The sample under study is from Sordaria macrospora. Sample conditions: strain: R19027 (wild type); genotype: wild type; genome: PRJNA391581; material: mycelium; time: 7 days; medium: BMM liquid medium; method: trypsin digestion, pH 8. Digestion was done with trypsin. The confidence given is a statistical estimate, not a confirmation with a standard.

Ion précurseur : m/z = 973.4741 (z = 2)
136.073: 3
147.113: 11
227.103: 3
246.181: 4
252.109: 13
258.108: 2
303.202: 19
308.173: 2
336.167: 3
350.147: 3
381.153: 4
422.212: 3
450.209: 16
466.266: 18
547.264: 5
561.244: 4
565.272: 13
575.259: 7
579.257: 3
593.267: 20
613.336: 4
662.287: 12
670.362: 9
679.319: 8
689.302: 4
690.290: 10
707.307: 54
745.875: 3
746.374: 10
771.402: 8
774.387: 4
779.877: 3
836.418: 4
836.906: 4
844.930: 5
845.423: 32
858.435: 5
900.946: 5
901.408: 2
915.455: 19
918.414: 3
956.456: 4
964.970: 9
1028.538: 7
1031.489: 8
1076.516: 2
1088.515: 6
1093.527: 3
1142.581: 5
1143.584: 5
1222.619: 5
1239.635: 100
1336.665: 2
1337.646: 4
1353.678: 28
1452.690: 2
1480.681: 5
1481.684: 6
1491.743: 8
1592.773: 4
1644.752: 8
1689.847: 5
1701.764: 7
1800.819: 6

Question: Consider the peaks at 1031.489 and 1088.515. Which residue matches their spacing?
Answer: The gap is 57.026, which matches glycine (G), residue mass 57.021.

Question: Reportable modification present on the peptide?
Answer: No, none.

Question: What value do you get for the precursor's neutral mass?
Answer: From (m/z − 1.00728) × 2 we get 1944.934 Da.

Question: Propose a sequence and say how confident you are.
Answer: GAEPTHNPNLGSTGFYGVK (0.99)

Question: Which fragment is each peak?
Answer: 147.113 y1 | 246.181 y2 | 303.202 y3 | 466.266 y4 | 613.336 y5 | 670.362 y6 | 771.402 y7 | 858.435 y8 | 915.455 y9 | 1028.538 y10 | 1142.581 y11 | 1239.635 y12 | 1353.678 y13 | 745.875 y14 2+ | 844.930 y16 2+ | 258.108 b3 | 593.267 b6 | 707.307 b7 | 918.414 b9 | 1031.489 b10 | 1088.515 b11 | 1480.681 b15 | 1222.619 y12-NH3 | 575.259 b6-H2O | 689.302 b7-H2O | 690.290 b7-NH3 | 565.272 a6 | 679.319 a7 | 1452.690 a15 | 227.103 int. EP | 252.109 int. HN | 336.167 int. PTH | 450.209 int. PTHN | 547.264 int. PTHNP | 136.073 immonium Y | 1143.584 y11 isotope | 1481.684 b15 isotope

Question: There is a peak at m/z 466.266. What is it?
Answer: The ion y4 accounts for m/z 466.266: the last 4 residues (YGVK), charge 1+.

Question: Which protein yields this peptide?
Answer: Replication protein A subunit (SMACR_03113, A0A8S9A2D6), residues 127 to 145.

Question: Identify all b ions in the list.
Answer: b3, b6, b7, b9, b10, b11 and b15.